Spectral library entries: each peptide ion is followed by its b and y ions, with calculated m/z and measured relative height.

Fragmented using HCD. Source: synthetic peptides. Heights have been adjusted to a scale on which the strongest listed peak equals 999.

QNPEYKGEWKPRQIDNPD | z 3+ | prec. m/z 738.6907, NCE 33
1) 134.045 -- 27 = y(1)
2) 231.098 -- 999 = y(2)
3) 243.109 -- 175 = b(2)
4) 345.140 -- 54 = y(3)
5) 791.902 -- 29 = y(13)²⁺
6) 873.434 -- 46 = y(14)²⁺
7) 935.466 -- 35 = b(15)²⁺
8) 954.464 -- 235 = y(8)
9) 986.482 -- 277 = y(16)²⁺
10) 992.487 -- 62 = b(16)²⁺
11) 1082.559 -- 36 = y(9)
12) 1268.638 -- 22 = y(10)
13) 1454.702 -- 51 = y(12)

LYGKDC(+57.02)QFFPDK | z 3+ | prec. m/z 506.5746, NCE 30
1) 147.113 -- 589 = y(1)
2) 262.140 -- 333 = y(2)
3) 277.155 -- 105 = b(2)
4) 359.193 -- 999 = y(3)
5) 506.261 -- 453 = y(4)
6) 592.774 -- 145 = y(9)²⁺
7) 621.285 -- 643 = y(10)²⁺
8) 653.329 -- 110 = y(5)
9) 702.816 -- 598 = y(11)²⁺
10) 941.419 -- 102 = y(7)
11) 1056.446 -- 235 = y(8)

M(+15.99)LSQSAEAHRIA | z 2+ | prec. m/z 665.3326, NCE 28
1) 261.127 -- 775 = b(2)
2) 348.159 -- 330 = b(3)
3) 359.240 -- 328 = y(3)
4) 476.217 -- 144 = b(4)
5) 496.299 -- 353 = y(4)
6) 535.273 -- 645 = y(10)²⁺
7) 563.249 -- 81 = b(5)
8) 564.267 -- 599 = b(10)²⁺
9) 567.336 -- 388 = y(5)
10) 591.815 -- 90 = y(11)²⁺
11) 620.809 -- 476 = b(11)²⁺
12) 696.379 -- 360 = y(6)
13) 763.329 -- 82 = b(7)
14) 767.416 -- 383 = y(7)
15) 854.448 -- 679 = y(8)
16) 971.425 -- 158 = b(9)
17) 982.506 -- 483 = y(9)
18) 1069.538 -- 999 = y(10)
19) 1182.623 -- 73 = y(11)

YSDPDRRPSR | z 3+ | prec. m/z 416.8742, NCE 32
1) 175.119 -- 999 = y(1)
2) 336.207 -- 771 = y(5)²⁺
3) 359.204 -- 276 = y(3)
4) 442.246 -- 254 = y(7)²⁺
5) 543.276 -- 173 = y(9)²⁺

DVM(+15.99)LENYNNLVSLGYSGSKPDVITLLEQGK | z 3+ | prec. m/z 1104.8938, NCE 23
1) 215.103 -- 115 = b(2)
2) 362.138 -- 999 = b(3)
3) 475.222 -- 341 = b(4)
4) 604.265 -- 433 = b(5)
5) 718.308 -- 167 = b(6)
6) 742.920 -- 75 = y(14)²⁺
7) 788.451 -- 73 = y(7)
8) 881.371 -- 214 = b(7)
9) 896.478 -- 371 = y(17)²⁺
10) 953.020 -- 107 = y(18)²⁺
11) 996.536 -- 527 = y(19)²⁺
12) 1046.070 -- 173 = y(20)²⁺
13) 1159.634 -- 216 = y(22)²⁺
14) 1206.573 -- 199 = b(22)²⁺
15) 1212.683 -- 166 = y(11)
16) 1216.655 -- 336 = y(23)²⁺
17) 1222.541 -- 126 = b(10)
18) 1298.187 -- 242 = y(24)²⁺
19) 1321.609 -- 136 = b(11)
20) 1355.208 -- 440 = y(25)²⁺
21) 1419.730 -- 249 = y(26)²⁺

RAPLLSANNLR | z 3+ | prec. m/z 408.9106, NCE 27
1) 163.103 -- 37 = b(3)²⁺
2) 175.119 -- 88 = y(1)
3) 228.146 -- 118 = b(2)
4) 288.203 -- 41 = y(2)
5) 319.703 -- 24 = b(6)²⁺
6) 325.198 -- 36 = b(3)
7) 337.683 -- 19 = y(6)²⁺
8) 394.225 -- 16 = y(7)²⁺
9) 402.246 -- 98 = y(3)
10) 438.282 -- 999 = b(4)
11) 516.289 -- 451 = y(4)
12) 551.366 -- 328 = b(5)
13) 587.326 -- 358 = y(5)
14) 674.358 -- 721 = y(6)
15) 787.442 -- 48 = y(7)

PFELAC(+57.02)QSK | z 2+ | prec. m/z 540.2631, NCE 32
1) 147.113 -- 999 = y(1)
2) 245.128 -- 562 = b(2)
3) 362.203 -- 212 = y(3)
4) 374.171 -- 242 = b(3)
5) 593.271 -- 603 = y(5)
6) 706.355 -- 644 = y(6)
7) 835.398 -- 881 = y(7)
8) 982.466 -- 994 = y(8)

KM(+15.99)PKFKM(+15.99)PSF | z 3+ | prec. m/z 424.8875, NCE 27
1) 166.086 -- 999 = y(1)
2) 251.146 -- 20 = b(4)²⁺
3) 253.118 -- 130 = y(2)
4) 276.138 -- 161 = b(2)
5) 324.681 -- 44 = b(5)²⁺
6) 350.171 -- 114 = y(3)
7) 373.190 -- 21 = b(3)
8) 386.689 -- 60 = y(6)²⁺
9) 388.728 -- 40 = b(6)²⁺
10) 450.736 -- 19 = y(7)²⁺
11) 462.246 -- 92 = b(7)²⁺
12) 499.262 -- 207 = y(8)²⁺
13) 501.285 -- 39 = b(4)
14) 510.772 -- 33 = b(8)²⁺
15) 554.288 -- 355 = b(9)²⁺
16) 572.780 -- 128 = y(9)²⁺
17) 625.301 -- 104 = y(5)
18) 648.354 -- 86 = b(5)
19) 772.370 -- 100 = y(6)
20) 776.449 -- 27 = b(6)

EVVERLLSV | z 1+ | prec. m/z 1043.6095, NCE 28
1) 229.118 -- 185 = b(2)
2) 328.187 -- 133 = b(3)
3) 457.229 -- 79 = b(4)
4) 587.388 -- 999 = y(5)
5) 613.330 -- 660 = b(5)
6) 716.430 -- 80 = y(6)
7) 726.414 -- 207 = b(6)
8) 815.499 -- 80 = y(7)
9) 839.499 -- 336 = b(7)
10) 914.567 -- 715 = y(8)
11) 926.531 -- 635 = b(8)

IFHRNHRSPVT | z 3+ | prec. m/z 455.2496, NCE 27
1) 110.071 -- 11 = imm H
2) 120.066 -- 228 = y(1)
3) 219.134 -- 5 = y(2)
4) 261.160 -- 51 = b(2)
5) 277.664 -- 8 = b(4)²⁺
6) 316.187 -- 8 = y(3)
7) 334.685 -- 8 = b(5)²⁺
8) 348.693 -- 7 = y(6)²⁺
9) 398.219 -- 14 = b(3)
10) 403.214 -- 16 = b(6)²⁺
11) 403.219 -- 16 = y(4)
12) 405.714 -- 3 = y(7)²⁺
13) 481.265 -- 32 = b(7)²⁺
14) 483.765 -- 66 = y(8)²⁺
15) 524.781 -- 60 = b(8)²⁺
16) 552.294 -- 999 = y(9)²⁺
17) 559.320 -- 19 = y(5)
18) 573.307 -- 26 = b(9)²⁺
19) 622.842 -- 465 = b(10)²⁺
20) 625.829 -- 830 = y(10)²⁺
21) 668.363 -- 6 = b(5)
22) 696.379 -- 7 = y(6)
23) 810.422 -- 7 = y(7)